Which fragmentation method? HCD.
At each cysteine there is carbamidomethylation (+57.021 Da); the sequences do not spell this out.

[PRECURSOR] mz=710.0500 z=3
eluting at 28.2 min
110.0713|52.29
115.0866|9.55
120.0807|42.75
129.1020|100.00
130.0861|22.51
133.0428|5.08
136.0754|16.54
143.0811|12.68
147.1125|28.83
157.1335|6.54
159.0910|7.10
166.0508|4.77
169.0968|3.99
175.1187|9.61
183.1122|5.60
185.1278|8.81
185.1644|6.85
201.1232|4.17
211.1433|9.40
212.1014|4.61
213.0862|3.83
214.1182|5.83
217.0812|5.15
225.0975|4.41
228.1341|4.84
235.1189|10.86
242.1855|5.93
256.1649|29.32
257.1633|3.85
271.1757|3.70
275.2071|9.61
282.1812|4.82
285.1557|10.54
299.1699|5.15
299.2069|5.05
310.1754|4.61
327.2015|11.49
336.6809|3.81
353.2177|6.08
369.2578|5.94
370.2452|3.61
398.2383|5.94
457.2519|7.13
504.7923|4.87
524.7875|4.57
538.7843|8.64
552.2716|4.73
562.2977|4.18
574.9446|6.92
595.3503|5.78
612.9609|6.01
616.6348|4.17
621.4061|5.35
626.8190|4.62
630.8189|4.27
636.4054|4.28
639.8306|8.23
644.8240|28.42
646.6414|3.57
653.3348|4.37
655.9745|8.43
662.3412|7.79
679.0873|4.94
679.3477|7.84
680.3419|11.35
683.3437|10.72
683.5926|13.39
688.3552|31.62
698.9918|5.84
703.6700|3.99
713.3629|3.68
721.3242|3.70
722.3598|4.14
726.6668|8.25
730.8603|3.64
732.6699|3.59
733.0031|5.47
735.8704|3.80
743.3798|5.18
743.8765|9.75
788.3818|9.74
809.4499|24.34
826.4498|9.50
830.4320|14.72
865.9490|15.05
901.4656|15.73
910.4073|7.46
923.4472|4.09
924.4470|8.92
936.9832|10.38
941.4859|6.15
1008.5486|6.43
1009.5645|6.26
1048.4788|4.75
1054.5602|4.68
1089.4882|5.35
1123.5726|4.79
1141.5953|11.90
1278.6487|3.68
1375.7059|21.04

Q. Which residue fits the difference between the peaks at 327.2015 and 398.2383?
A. Gap of 71.0368 observed, consistent with residue mass 71.0371 for alanine (A).

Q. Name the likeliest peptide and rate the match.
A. AALAAAGVQPHSLDLSHNSLR, probability 99%

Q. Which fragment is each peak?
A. 110.0713 (imm. H), 115.0866 (a2), 143.0811 (b2), 175.1187 (y1), 214.1182 (internal-AAA), 228.1341 (internal-AGV), 256.1649 (b3), 271.1757 (y2-NH3), 285.1557 (internal-GVQ), 299.1699 (internal-AAGV), 299.2069 (a4), 327.2015 (b4), 370.2452 (a5), 398.2383 (b5), 562.2977 (y10-H2O++), 630.8189 (y11-H2O++), 639.8306 (y11++), 679.3477 (y12-H2O++), 688.3552 (y12++), 713.3629 (y6), 743.3798 (b16-NH3++), 743.8765 (y13-NH3++), 826.4498 (y7), 830.4320 (y15++), 865.9490 (y16++), 901.4656 (y17++), 924.4470 (y8-NH3), 936.9832 (y18++), 941.4859 (y8), 1054.5602 (y9), 1123.5726 (y10-H2O), 1141.5953 (y10), 1278.6487 (y11), 1375.7059 (y12)